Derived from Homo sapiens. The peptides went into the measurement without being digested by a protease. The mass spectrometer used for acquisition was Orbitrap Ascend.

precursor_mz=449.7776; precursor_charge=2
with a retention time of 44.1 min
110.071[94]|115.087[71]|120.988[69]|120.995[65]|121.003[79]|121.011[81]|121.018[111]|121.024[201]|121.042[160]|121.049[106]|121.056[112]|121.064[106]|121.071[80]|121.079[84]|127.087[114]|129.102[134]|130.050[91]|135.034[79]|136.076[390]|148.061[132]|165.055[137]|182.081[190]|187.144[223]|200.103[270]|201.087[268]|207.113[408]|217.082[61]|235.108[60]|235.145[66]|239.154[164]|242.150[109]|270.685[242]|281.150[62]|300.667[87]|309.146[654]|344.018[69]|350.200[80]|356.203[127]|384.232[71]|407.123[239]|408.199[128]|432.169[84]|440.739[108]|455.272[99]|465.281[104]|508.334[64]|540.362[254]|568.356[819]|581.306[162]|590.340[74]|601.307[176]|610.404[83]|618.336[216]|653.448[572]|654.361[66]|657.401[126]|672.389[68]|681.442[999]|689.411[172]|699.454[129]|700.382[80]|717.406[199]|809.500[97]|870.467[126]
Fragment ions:
200.10,b(2)
201.09,y(2)-NH3
356.20,b(3)
455.27,b(4)
540.36,a(5)
568.36,b(5)
653.45,a(6)
681.44,b(6)
699.45,y(6)
809.50,b(7)
Possible peptides:
#1 AQRVILQA (99%)
Modifications: none
Formula: C39H71N13O11
Calculated monoisotopic mass: 897.5396 Da
Error: +1.2 ppm
Explained intensity: 33%
Backbone bonds with an ion: 6 of 7
Measured neutral mass: 897.541 Da
Order taken from the database: A1-Q2